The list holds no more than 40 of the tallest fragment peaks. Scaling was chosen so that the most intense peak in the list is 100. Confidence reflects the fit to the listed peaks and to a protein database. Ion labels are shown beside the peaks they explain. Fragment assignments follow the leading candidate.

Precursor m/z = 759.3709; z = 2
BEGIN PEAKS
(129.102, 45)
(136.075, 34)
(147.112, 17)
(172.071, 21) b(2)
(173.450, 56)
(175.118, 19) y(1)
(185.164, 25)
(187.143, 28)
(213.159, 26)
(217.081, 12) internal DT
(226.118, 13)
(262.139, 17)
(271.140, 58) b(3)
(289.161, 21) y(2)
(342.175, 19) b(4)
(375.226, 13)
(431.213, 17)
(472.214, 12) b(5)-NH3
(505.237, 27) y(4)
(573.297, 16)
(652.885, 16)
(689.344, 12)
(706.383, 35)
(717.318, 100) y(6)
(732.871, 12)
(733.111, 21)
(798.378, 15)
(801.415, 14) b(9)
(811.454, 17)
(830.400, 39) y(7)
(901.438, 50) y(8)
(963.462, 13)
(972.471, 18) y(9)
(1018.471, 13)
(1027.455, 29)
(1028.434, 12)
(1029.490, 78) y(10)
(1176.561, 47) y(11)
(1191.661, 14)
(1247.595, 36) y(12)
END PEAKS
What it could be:
  NGVAFGAALPDTDNR | very strong, 99%
Molecular formula: C64H100N20O23 | Precursor mass error: +0.1 ppm | Bonds covered: 11 of 14 | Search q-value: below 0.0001 | Neutral mass: 1516.727 Da

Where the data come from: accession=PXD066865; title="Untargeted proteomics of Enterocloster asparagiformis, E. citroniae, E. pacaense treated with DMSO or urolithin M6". The sample: material: cell lysate; treatment: vehicle (DMSO); time: 4 h. Protease for the digest: trypsin. The instrument in this experiment was Orbitrap Fusion.